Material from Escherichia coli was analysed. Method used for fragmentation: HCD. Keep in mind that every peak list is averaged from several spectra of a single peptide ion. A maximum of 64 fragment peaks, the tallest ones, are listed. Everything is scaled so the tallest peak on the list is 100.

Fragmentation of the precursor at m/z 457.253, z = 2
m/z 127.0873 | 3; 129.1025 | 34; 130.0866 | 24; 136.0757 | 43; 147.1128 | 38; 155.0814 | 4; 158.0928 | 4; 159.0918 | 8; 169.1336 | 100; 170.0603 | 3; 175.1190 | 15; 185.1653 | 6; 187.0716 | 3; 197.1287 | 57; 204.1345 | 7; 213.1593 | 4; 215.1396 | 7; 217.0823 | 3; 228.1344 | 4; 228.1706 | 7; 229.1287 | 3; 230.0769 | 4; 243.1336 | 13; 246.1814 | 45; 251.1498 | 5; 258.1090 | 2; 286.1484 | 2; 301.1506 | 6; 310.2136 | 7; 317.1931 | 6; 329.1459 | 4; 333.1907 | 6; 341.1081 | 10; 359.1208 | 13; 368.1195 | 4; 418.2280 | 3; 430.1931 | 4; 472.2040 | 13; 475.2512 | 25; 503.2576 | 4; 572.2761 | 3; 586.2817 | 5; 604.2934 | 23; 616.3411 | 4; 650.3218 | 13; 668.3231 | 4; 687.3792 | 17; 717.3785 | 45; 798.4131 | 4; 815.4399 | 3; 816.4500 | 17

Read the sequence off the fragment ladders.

The neutral mass is 912.491 Da for the 2+ precursor at m/z 457.253.

The y-ion series, read from the C-terminus, with a start of 19.018 (water plus a proton):
y1 147.1128: +128.0950 = K
y2 246.1814: +99.0686 = V
y4 418.2280: +172.0466 = a gap that fits D + G (order open)
y5 475.2512: +57.0232 = G
y6 604.2934: +129.0422 = E
y7 717.3785: +113.0851 = L/I
y8 816.4500: +99.0715 = V
Interval from the last y ion to the full peptide (MH+): 97.05 = P

The b-ion series, read from the N-terminus, with a start of 1.007 (one proton):
b2 197.1287: +196.1214 = a gap that fits P + V (order open)
b3 310.2136: +113.0849 = L/I
b 668.3231: +358.1095 = unidentified residues
Spacing between the final b ion and MH+ minus water: 227.17 = a gap that fits K + V (order open)

These steps get as far as PVLEG(172.0466 Da)VK, leaving the gaps open. Any L could be I.

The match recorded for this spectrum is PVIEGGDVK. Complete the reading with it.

- GD: calculated 172.048, observed 172.0466
Peptide mass: 912.492 Da (calculated).

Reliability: firm
Assignments:
* 129.10 = y1-H2O
* 130.09 = y1-NH3
* 147.11 = y1
* 169.13 = a2
* 185.17 = internal VI-CO
* 187.07 = internal EG
* 197.13 = b2
* 213.16 = internal VI
* 215.14 = internal IE-CO
* 228.17 = y2-H2O
* 230.08 = internal GGD
* 243.13 = internal IE
* 246.18 = y2
* 310.21 = b3
* 329.15 = internal GGDV
* 359.12 = internal EGGD
* 418.23 = y4
* 475.25 = y5
* 586.28 = y6-H2O
* 604.29 = y6
* 668.32 = b7
* 717.38 = y7
* 816.45 = y8